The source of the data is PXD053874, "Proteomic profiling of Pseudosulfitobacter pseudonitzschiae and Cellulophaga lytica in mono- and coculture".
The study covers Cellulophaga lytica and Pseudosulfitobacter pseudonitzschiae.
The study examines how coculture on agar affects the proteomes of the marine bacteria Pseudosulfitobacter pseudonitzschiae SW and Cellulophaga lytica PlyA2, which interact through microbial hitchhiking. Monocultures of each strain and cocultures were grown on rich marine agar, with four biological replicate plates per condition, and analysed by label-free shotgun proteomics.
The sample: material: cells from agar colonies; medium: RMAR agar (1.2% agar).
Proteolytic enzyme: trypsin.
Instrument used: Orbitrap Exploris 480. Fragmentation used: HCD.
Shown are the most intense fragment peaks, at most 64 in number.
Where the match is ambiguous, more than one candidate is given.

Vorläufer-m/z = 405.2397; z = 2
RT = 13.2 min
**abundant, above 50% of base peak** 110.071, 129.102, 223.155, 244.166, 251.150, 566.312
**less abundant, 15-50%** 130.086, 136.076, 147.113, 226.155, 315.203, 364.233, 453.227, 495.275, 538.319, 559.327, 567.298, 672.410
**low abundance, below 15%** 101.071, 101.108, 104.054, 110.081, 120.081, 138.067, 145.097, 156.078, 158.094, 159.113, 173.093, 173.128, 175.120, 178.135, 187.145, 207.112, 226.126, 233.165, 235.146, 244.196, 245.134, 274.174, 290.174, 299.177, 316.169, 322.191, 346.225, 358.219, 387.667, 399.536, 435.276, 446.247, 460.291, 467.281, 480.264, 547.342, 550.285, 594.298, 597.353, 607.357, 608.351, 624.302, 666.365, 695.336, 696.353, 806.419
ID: HILMAPK (confidence 0.99)
PTMs: none; Calculated mass: 808.4629 Da; Precursor mass error: +2.4 ppm; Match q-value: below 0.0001; Protein's organism: Cellulophaga lytica; Precursor neutral mass: 808.465 Da; Order not shown by the fragments: none
Identified fragments: imm K 101.11, imm M 104.05, imm H 110.07, y1-H2O+ 129.10, y1-NH3+ 130.09, y1+ 147.11, a2+ 223.16, y2-H2O+ 226.16, y2+ 244.17, internal LM 245.13, b2+ 251.15, y3+ 315.20, internal LMA 316.17, b3-H2O+ 346.23, b3+ 364.23, y4+ 446.25, a4+ 467.28, b4+ 495.28, a5+ 538.32, y5+ 559.33, b5+ 566.31, y6+ 672.41